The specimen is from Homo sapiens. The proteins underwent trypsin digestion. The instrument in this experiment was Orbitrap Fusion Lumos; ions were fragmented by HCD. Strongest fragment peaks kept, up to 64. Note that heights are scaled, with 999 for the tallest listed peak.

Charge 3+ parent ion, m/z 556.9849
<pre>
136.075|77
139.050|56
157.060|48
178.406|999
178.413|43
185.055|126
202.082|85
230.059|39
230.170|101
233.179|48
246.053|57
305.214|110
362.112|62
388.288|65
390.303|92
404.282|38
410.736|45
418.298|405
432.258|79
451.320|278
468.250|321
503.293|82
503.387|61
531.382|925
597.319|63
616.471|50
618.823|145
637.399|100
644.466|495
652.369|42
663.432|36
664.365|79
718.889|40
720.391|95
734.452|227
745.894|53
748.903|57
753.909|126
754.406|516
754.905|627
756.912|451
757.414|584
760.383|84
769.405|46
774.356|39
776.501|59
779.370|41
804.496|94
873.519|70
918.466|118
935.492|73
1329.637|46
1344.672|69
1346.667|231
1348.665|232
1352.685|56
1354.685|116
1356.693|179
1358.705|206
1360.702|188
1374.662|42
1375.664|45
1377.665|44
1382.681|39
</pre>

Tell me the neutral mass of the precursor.
The neutral mass is 1667.933 Da, from (m/z − 1.00728) × 3.

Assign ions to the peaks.
y1 +K(+304.21)	451.32
y2 +W	637.40
y3 +P	734.45
y5 2+ +RD	503.29
b1 +(+304.21)-L	418.30
b3 +MD	664.37
b4 2+ +R	410.74
b5 +D	935.49
b5 2+	468.25
b5-NH3	918.47
a1	390.30
tag ion	305.21

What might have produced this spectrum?
(+304.21)-LMDRDPWK(+304.21)
Confidence: 0.99